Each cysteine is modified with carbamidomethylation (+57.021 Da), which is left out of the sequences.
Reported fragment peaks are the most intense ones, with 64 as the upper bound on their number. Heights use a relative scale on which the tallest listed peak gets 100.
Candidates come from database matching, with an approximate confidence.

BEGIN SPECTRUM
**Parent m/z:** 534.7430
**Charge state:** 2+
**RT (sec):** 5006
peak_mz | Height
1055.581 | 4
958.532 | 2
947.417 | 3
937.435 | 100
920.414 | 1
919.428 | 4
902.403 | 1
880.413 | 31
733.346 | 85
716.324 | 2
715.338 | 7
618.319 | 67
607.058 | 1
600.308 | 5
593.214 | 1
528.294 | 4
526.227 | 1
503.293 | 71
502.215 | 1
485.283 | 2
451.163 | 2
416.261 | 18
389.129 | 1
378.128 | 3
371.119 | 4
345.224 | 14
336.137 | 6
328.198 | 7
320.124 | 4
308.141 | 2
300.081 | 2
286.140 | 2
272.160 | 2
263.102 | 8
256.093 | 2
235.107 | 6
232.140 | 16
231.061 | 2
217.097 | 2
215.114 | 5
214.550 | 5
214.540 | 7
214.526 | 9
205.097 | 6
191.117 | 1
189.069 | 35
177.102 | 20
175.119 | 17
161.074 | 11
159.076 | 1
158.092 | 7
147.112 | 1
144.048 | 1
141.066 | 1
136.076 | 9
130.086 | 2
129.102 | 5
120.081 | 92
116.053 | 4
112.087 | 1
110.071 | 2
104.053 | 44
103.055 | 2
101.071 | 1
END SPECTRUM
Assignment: MGFDDSALGR
Conf.: 99%
Runners-up: none found
Elemental formula: C44H69N13O16S
Monoisotopic mass: 1067.4706 Da
Precursor mass error: +0.8 ppm
Peak identities:
ion	m/z
imm M	104.053
imm R-17	112.087
imm F	120.081
int SA-18	141.066
y1-17	158.092
int SA	159.076
a2	161.074
y1	175.119
int GF-28	177.102
b2	189.069
int GF	205.097
y2-17	215.114
int DD	231.061
y2	232.140
int FD-28	235.107
int FD	263.102
int SAL	272.160
a3	308.141
int GFD	320.124
y3-17	328.198
b3	336.137
y3	345.224
int FDD	378.128
int DDSA	389.129
y4	416.261
b4	451.163
y5-18	485.283
y5	503.293
precursor-17^2+	526.227
y6-18	600.308
y6	618.319
y7-18	715.338
y7-17	716.324
y7	733.346
y8	880.413
y9-18	919.428
y9-17	920.414
y9	937.435

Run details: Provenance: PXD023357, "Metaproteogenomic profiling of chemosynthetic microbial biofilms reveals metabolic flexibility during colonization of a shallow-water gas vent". Metaproteogenomic study of filamentous chemosynthetic microbial biofilms at a shallow-water CO2/H2S gas vent, comparing a young biofilm (grown 4 days on glass slides) with an established filament community on rocks. One sample of each stage was analysed by label-free metaproteomics, with metagenomes used for protein identification. Experimental condition: organism: microbial mat metagenome (Epsilon- and Gammaproteobacteria); material: filamentous microbial biofilm; setting: shallow-water marine gas vent, about 3 m depth; extract: total protein, Laemmli buffer and urea, in-gel trypsin digest; method: label-free nanoLC-MS/MS, C18, Q Exactive HF, data-dependent acquisition. The protease here was trypsin.